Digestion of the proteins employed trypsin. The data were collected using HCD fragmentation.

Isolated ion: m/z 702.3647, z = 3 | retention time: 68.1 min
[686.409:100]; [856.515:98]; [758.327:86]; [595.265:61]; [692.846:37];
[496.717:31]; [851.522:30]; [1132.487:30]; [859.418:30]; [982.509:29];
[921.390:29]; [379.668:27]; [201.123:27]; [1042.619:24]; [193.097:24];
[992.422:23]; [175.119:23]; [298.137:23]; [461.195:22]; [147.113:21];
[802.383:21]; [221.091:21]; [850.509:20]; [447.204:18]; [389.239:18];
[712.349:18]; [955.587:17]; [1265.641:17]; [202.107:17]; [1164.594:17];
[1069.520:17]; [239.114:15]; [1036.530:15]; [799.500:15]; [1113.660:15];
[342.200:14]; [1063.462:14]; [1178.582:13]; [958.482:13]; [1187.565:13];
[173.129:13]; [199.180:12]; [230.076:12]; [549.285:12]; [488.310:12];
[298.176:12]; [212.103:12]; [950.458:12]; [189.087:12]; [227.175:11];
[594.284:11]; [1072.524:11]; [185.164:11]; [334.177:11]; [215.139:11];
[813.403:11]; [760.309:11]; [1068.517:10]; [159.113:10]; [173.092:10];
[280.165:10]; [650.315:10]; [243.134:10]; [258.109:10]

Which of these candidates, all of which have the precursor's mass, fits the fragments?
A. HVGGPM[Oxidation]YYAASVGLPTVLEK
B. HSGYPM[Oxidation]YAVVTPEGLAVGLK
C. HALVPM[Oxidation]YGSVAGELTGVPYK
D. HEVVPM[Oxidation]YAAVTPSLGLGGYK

Result: A, HVGGPM[Oxidation]YYAASVGLPTVLEK. How many b and y ions match? 18 for A, 2 for B, 1 for C and 1 for D.

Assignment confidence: 99%
Annotation: 147.113 is y1, 389.239 is y3, 488.310 is y4, 686.409 is y6, 799.500 is y7, 856.515 is y8, 955.587 is y9, 1042.619 is y10, 1113.660 is y11, 595.265 is b6, 298.137 is b6++, 758.327 is b7, 379.668 is b7++, 921.390 is b8, 461.195 is b8++, 992.422 is b9, 496.717 is b9++, 1063.462 is b10, 1132.487 is b11-H2O, 173.129 is internal TV-CO, 201.123 is internal TV, 212.103 is internal GGP, 215.139 is internal LE-CO, 243.134 is internal LE, 280.165 is internal PTV-H2O, 298.176 is internal PTV, 342.200 is internal VLE